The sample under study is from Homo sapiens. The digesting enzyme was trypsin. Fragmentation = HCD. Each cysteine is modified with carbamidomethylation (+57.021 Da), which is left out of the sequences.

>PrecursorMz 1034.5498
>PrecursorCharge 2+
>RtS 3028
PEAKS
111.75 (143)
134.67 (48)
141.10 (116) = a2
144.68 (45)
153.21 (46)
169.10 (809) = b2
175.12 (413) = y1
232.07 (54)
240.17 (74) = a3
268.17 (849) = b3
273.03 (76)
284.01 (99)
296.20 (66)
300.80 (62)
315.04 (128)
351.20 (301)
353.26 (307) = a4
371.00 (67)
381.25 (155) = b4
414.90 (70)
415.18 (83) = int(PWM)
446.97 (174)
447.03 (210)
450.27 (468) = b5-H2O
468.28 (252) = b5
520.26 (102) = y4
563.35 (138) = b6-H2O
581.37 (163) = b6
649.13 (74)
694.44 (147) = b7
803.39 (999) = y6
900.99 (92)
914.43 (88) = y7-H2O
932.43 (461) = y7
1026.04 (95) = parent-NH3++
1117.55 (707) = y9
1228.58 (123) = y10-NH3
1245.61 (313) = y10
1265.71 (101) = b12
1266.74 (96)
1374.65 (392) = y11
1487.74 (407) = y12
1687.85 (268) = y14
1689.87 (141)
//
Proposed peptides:
* PAVISLLEQGKEPWMVDR (99%)
PTMs: none
Error: +1.3 ppm
Matched intensity: 80%
Protein match: Zinc finger protein 829 (ZNF829, Q3KNS6)
Observed mass: 2067.085 Da